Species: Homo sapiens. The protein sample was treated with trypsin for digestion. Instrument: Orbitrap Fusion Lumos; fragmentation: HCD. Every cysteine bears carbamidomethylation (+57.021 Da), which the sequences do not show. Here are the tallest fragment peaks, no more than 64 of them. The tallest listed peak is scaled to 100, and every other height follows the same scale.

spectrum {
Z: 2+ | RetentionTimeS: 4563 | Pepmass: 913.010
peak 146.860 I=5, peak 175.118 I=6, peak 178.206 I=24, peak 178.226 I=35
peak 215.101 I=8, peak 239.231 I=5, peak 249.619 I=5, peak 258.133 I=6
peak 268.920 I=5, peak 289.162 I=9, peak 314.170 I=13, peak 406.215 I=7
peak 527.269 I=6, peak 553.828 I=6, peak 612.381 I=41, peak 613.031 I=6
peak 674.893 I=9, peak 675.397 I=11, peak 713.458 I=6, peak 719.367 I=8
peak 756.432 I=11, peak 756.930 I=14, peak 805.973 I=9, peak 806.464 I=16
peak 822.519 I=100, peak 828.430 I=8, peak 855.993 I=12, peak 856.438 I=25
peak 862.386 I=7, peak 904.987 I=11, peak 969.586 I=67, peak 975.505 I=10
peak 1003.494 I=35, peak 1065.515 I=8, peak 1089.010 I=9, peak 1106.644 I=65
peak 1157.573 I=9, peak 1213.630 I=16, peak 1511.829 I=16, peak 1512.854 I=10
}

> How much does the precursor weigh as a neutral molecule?
1824.005 Da. Working: subtract the proton mass 1.00728 from the m/z, then multiply by 2.

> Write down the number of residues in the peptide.
Residues: 14.

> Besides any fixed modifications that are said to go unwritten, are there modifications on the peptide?
Yes, specifically a diglycine remnant of ubiquitin on K5.

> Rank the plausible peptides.
DVVYK[GG]HFPIPLINR
How sure: very strong, 99%

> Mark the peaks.
y7 (822.519) | y8 (969.586) | y9 (1106.644) | y5 (612.381) | b7 (1003.494) | b6 (856.438) | b9 (1213.630) | y11 (1511.829) | y11²⁺ iso1 (756.930) | b3 (314.170) | y11²⁺ (756.432) | y10²⁺ iso1 (675.397) | a7 (975.505) | y12²⁺ (805.973) | y10²⁺ (674.893) | y2 (289.162) | a6 (828.430) | b2 (215.101) | b5 (719.367) | internal-K[GG]HF (527.269) | y1 (175.118) | y9²⁺ (553.828)

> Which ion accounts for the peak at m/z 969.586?
You are looking at y8 at m/z 969.586, which corresponds to the last 8 residues (FPIPLINR), charge 1+.

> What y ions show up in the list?
y1, y2, y5, y7, y8, y9, y10, y11 and y12.

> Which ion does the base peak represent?
m/z 822.519 is identified as y7, representing the last 7 residues (PIPLINR), charge 1+.